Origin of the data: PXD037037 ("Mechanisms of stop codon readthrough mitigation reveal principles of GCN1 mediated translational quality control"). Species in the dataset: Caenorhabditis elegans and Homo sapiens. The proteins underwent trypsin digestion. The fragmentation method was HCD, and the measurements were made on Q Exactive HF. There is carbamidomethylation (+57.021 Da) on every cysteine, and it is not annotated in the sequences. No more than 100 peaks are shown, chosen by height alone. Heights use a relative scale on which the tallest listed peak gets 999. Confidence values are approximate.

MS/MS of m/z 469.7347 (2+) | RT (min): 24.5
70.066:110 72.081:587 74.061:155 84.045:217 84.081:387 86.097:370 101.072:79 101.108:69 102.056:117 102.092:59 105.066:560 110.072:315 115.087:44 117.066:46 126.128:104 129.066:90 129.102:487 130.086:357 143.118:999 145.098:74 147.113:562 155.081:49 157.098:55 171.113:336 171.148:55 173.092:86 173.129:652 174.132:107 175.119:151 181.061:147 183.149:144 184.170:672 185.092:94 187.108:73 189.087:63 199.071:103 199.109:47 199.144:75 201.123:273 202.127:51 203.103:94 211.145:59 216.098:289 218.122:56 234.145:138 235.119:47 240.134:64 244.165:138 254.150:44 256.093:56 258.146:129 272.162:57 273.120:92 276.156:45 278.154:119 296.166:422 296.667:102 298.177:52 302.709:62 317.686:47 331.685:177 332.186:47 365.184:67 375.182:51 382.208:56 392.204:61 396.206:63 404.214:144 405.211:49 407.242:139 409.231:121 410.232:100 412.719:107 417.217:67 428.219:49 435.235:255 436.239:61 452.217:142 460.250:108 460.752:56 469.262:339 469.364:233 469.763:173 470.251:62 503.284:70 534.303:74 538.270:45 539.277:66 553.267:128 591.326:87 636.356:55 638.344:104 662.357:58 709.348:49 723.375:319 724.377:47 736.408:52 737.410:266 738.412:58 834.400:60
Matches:
  SQGITSSMK	0.99
Modifications: none
Molecular formula: C37H67N11O15S
Precursor mass error: +1.0 ppm
Bond coverage: 7 of 8
Organism: Caenorhabditis elegans
Measured neutral mass: 937.455 Da
Matched peaks: 74.061 is immonium T | 84.045 is immonium Q-17 | 84.081 is immonium K-17 | 86.097 is immonium L/I | 101.072 is immonium Q | 101.108 is immonium K | 129.102 is y1-18 | 130.086 is y1-17 | 147.113 is y1 | 199.071 is b2-17 | 216.098 is b2 | 256.093 is b3-17 | 273.120 is b3 | 278.154 is y2 | 365.184 is y3 | 417.217 is y8-18^2 | 452.217 is y4 | 553.267 is y5 | 723.375 is y7 | 724.377 is y7 iso1 | 834.400 is y8-17